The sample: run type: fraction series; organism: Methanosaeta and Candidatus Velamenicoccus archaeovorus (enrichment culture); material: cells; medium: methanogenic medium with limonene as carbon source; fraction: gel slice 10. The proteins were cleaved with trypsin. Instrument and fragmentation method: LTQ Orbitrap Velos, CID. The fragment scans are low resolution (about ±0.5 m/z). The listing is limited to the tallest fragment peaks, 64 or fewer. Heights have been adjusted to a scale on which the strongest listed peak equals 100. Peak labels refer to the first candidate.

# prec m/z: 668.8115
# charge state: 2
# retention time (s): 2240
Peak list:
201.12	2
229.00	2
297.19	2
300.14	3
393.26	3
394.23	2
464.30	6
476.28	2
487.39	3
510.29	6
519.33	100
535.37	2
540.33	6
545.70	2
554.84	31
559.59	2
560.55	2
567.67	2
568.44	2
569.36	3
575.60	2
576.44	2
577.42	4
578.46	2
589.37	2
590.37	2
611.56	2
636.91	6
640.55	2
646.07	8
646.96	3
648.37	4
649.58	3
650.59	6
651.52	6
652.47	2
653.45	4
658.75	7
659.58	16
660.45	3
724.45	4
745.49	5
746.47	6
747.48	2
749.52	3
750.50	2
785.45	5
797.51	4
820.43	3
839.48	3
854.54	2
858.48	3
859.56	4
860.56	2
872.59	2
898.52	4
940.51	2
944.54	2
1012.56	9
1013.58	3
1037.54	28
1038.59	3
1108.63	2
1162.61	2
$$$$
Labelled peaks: b3 (300.14), y3 (393.26), y9^2 (519.33), y4 (540.33), y10^2 (554.84), y5 (653.45), p-18^2 (659.58), y6 (724.45), b8 (797.51), y7 (839.48), b9 (944.54), y9 (1037.54), y9 isotope (1038.59), b11 (1162.61)
Best candidate: DLAPTDAIM(ox)AM(ox)R - highly likely
Modified residues: oxidation on M9 and oxidation on M11 | Chemical formula: C54H93N15O20S2 | Theoretical neutral mass: 1335.6163 Da | Error: -5.9 ppm | Cleavages seen: 8 of 11 | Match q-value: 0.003 | Measured neutral mass: 1335.608 Da